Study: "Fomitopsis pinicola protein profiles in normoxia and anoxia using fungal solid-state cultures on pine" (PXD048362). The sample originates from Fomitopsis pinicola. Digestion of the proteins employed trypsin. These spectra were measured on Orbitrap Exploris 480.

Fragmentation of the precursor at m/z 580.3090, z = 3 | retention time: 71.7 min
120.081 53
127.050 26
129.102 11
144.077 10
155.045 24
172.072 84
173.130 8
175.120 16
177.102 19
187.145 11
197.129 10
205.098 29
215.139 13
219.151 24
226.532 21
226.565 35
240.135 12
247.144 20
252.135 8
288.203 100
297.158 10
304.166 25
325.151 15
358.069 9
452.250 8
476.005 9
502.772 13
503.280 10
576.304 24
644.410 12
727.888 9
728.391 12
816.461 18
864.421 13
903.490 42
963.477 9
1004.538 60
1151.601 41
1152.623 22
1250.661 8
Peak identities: [(175.12, "y1"), (288.20, "y2"), (644.41, "y5"), (816.46, "y7"), (903.49, "y8"), (452.25, "y8(2+)"), (1004.54, "y9"), (502.77, "y9(2+)"), (1151.60, "y10"), (576.30, "y10(2+)"), (1250.66, "y11"), (727.89, "y13(2+)"), (172.07, "b2"), (155.05, "b2-NH3"), (325.15, "b4-NH3"), (144.08, "a2"), (177.10, "internal GF-CO"), (205.10, "internal GF"), (219.15, "internal FV-CO"), (247.14, "internal FV"), (304.17, "internal GFV"), (120.08, "Imm-F"), (728.39, "y13(2+) iso1")]
Candidate peptides: {"GNIGFVFTSGDLKDIR": 0.99}
Monoisotopic mass: 1737.9050 Da
Precursor mass error: +0.1 ppm
Explained intensity: 74%
Source protein: 60S acidic ribosomal protein P0 (DAEQUDRAFT_721688, A0A165TLM8)
Precursor neutral mass: 1737.905 Da
Residues the ladder does not order: G1-N2, G4-F5, G10-D11, L12-D14